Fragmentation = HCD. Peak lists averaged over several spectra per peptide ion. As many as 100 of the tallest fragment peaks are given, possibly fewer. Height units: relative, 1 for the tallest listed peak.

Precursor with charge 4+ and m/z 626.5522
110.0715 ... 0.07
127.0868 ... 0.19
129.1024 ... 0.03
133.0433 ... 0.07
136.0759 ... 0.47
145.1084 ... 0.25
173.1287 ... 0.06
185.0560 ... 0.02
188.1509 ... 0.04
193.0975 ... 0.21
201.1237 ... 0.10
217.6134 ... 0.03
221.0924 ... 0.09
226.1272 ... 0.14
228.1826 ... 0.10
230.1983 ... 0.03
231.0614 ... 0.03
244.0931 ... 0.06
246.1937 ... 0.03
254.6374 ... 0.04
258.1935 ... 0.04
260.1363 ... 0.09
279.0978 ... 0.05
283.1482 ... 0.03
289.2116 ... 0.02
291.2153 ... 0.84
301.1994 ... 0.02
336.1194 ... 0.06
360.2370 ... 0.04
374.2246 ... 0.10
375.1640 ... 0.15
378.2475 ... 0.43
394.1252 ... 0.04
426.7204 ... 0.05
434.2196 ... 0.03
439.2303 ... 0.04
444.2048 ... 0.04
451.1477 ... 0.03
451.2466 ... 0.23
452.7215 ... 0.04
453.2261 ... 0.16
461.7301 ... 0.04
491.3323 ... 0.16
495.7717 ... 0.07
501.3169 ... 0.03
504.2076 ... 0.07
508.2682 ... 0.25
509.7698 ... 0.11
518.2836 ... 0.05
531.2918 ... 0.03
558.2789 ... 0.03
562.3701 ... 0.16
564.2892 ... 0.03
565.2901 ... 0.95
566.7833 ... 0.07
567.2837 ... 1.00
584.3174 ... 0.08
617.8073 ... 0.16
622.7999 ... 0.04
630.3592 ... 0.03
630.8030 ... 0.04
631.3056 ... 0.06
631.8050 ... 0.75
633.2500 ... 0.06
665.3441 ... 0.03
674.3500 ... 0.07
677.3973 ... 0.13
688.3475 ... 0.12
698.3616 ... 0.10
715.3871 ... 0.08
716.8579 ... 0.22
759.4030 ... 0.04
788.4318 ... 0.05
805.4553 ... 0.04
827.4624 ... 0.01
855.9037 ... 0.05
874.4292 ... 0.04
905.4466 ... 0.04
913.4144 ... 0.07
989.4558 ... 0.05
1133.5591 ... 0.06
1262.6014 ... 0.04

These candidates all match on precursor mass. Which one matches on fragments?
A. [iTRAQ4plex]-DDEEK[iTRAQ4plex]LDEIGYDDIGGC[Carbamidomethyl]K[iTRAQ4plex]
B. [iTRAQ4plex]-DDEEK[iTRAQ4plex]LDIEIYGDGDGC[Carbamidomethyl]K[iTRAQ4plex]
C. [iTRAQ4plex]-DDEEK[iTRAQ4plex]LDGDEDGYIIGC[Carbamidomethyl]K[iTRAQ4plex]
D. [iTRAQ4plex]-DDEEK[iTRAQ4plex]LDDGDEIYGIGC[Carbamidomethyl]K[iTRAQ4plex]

A. Matched ions (b and y): 22 for A, 15 for B, 14 for C and 15 for D.

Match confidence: 0.99
Assigned peaks: y1 = 291.2153, y2 = 451.2466, y2^2 = 226.1272, y3 = 508.2682, y3^2 = 254.6374, y4 = 565.2901, y4^2 = 283.1482, b1 = 260.1363, b2 = 375.1640, b3 = 504.2076, b4 = 633.2500, b5 = 905.4466, b5^2 = 453.2261, b6^2 = 509.7698, b7 = 1133.5591, b7^2 = 567.2837, b8 = 1262.6014, b8^2 = 631.8050, b9^2 = 688.3475, b10^2 = 716.8579, b12^2 = 855.9037, b13^2 = 913.4144, y2-NH3 = 434.2196, y2-NH3^2 = 217.6134, b7-H2O^2 = 558.2789, b8-H2O^2 = 622.7999, b15-H2O^2 = 989.4558, GY-CO internal = 193.0975, GY internal = 221.0924, DD internal = 231.0614, YD internal = 279.0978, GYD internal = 336.1194, YDD internal = 394.1252, GYDD internal = 451.1477, K[iTRAQ4plex]LD internal = 501.3169, EEK[iTRAQ4plex] internal = 531.2918, EK[iTRAQ4plex]LD internal = 630.3592, Imm-C(cam) = 133.0433, Imm-Y = 136.0759, tag ion = 145.1084